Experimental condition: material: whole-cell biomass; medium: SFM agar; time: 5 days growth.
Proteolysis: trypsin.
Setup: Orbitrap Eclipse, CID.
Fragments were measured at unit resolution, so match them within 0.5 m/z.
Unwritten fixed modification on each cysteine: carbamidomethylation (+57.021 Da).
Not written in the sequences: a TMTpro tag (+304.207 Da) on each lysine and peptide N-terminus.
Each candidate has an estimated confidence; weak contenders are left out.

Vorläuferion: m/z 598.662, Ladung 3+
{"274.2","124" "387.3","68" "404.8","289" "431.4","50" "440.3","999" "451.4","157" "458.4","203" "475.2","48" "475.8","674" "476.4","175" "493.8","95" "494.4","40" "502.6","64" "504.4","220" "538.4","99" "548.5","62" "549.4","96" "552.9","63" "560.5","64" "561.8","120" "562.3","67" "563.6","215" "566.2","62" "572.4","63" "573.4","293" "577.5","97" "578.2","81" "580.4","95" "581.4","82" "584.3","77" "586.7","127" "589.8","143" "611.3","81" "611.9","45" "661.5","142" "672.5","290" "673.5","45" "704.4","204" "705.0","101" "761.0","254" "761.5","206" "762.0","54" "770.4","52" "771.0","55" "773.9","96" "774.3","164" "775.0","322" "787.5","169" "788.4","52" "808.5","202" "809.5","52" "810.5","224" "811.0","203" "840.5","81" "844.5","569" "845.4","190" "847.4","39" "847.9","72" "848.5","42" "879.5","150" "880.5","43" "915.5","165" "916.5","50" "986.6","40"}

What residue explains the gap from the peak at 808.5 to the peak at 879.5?
The spacing comes out at 71.0. That corresponds to alanine (A), residue mass 71.0.

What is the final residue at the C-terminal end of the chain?
R = arginine.

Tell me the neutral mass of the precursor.
1792.964 Da [(m/z − 1.00728) × 3].

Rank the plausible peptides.
LADGFAAGDVDALVR
Est. probability: 99%
Alternative assignments: none in contention

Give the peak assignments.
y2: 274.2
y3: 387.3
y4-H2O: 440.3
y4 or y9 2+: 458.4
b7 2+: 475.8
y10 2+: 493.8
b8 2+: 504.4
b9-H2O 2+: 552.9
b9 2+: 561.8
y5: 573.4
b10 2+: 611.3
b4: 661.5
y6: 672.5
y6 M+1: 673.5
b12 2+: 704.4
b13 2+: 761.0
y7-NH3: 770.4
y7: 787.5
y7 M+1: 788.4
b5: 808.5
b5 M+1: 809.5
b14 2+: 810.5
y8: 844.5
y8 M+1: 845.4
b6: 879.5
b6 M+1: 880.5
y9: 915.5
y9 M+1: 916.5
y10: 986.6